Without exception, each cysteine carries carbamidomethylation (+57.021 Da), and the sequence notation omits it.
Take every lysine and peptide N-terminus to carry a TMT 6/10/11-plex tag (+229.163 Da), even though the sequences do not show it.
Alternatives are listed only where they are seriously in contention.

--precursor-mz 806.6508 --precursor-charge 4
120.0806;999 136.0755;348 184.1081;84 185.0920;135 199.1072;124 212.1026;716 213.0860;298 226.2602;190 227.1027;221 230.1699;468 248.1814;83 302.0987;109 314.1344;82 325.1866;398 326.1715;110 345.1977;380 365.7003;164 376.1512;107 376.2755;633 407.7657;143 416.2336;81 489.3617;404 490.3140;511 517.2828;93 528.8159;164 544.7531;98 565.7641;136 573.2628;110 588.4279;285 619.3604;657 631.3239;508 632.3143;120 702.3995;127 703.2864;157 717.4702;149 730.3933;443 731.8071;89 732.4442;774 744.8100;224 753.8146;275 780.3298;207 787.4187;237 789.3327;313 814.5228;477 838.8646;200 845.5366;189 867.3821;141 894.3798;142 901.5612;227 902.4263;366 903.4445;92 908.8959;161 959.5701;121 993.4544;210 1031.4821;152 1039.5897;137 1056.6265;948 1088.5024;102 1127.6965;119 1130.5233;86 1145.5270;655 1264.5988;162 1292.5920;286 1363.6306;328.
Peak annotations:
- y1, 376.2755
- y2, 489.3617
- y3, 588.4279
- y4, 717.4702
- y5, 814.5228
- y5++, 407.7657
- y6, 901.5612
- b6, 894.3798
- b7, 993.4544
- b8, 1130.5233
- b8++, 565.7641
- b10++, 703.2864
- b11++, 753.8146
- b12++, 789.3327
- b13++, 838.8646
- b14++, 867.3821
- b11-H2O++, 744.8100
- b12-H2O++, 780.3298
- b15-H2O++, 908.8959
- internal-TPD, 314.1344
- internal-PEV, 326.1715
- internal-PDY, 376.1512
- imm(Y), 136.0755
- cleaved tag, 230.1699
Putative IDs: {"MDETGMVHCDTAVGTPDYISPEVLK": "98%"}
Monoisotopic mass: 3222.5653 Da
Error: +2.7 ppm
Bond coverage: 14 of 24
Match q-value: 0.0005
From protein: Rho-associated protein kinase 2 (ROCK2, O75116)
Protein positions: 239-263
Taxon: Homo sapiens
Measured neutral mass: 3222.574 Da

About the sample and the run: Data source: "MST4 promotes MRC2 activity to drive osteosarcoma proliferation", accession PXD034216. Sample source (organism): Homo sapiens. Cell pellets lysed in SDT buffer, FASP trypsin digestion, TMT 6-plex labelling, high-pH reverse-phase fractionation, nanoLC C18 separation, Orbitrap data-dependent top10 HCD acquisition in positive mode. Experimental condition: strain: SaOS-2; material: osteosarcoma cells; tmt mix: MST4 overexpression and empty vector control, three replicates each. The peptides result from digestion with trypsin. MS2 spectra: HCD, acquired on Orbitrap Fusion.